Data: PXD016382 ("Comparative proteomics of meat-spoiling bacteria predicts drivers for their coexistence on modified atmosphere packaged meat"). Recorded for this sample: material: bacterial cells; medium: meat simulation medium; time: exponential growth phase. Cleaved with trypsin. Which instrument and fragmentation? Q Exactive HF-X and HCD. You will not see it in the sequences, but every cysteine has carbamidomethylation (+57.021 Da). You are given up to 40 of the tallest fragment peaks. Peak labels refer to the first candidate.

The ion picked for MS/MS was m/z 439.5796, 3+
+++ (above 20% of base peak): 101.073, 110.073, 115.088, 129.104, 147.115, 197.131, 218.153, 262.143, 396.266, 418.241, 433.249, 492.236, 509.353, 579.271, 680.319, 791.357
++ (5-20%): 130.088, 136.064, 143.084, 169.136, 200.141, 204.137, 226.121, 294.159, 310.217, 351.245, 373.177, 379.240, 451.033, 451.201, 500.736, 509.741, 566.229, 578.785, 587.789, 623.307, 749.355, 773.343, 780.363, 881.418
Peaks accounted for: 147.115 y1 +K, 262.143 y2 +D, 492.236 y4 +TE, 579.271 y5 +S, 680.319 y6 +T, 200.141 b2 +KA, 396.266 b4 +PV, 509.353 b5 +L, 129.104 y1-H2O, 130.088 y1-NH3, 373.177 y3-H2O, 791.357 y7-NH3, 379.240 b4-NH3, 310.217 internal-PVL, 101.073 Q immonium
Likeliest peptide: KAPVLQTSTEDK (0.99)
Molecular formula: C56H97N15O21
Precursor error: +14.1 ppm
Explained intensity: 52%
Bond coverage: 8 of 11
Observed mass: 1315.717 Da
Order not fixed by the main ion series: K1-A2, P3-V4, T9-E10